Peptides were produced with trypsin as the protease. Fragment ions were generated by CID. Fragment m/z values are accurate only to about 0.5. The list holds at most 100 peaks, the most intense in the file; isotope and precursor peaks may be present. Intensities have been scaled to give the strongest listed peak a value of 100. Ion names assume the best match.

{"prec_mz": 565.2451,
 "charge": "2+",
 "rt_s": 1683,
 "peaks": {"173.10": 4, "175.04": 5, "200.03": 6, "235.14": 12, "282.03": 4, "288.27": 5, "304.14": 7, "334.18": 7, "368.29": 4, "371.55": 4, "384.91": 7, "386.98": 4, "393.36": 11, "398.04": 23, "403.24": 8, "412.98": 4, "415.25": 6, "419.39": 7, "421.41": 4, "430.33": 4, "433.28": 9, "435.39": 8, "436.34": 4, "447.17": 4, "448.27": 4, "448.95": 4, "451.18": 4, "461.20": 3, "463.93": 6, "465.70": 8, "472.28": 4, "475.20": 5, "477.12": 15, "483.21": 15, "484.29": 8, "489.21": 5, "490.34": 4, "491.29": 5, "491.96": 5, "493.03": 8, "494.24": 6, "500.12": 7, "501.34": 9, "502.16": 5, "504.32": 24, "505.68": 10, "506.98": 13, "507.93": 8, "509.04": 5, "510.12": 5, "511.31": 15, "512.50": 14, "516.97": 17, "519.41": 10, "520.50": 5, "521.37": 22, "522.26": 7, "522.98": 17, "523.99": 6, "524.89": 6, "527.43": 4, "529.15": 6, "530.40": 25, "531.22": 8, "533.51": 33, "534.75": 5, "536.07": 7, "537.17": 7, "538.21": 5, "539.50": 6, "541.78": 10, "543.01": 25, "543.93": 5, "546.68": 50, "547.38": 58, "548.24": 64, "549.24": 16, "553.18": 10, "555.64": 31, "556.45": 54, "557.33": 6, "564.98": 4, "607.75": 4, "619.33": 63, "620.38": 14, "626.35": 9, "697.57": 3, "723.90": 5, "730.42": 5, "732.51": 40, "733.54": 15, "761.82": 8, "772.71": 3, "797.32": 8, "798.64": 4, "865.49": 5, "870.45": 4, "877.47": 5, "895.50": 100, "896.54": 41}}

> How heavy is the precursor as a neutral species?
Multiplying (m/z − 1.00728) by 2 gives a neutral mass of 1128.476 Da.

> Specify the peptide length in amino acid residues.
It contains 9 residues.

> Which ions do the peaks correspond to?
y2 (304.14), y3 (433.28), y4 (504.32), y5 (619.33), y6 (732.51), y7 (895.50), b2 (235.14), b4 (511.31), b5 (626.35), y3-H2O (415.25), y7-H2O (877.47), parent-H2O^2 (556.45), y5 iso1 (620.38), y6 iso1 (733.54), y7 iso1 (896.54)

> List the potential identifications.
1) SM[Oxidation]YIDAEER | 0.99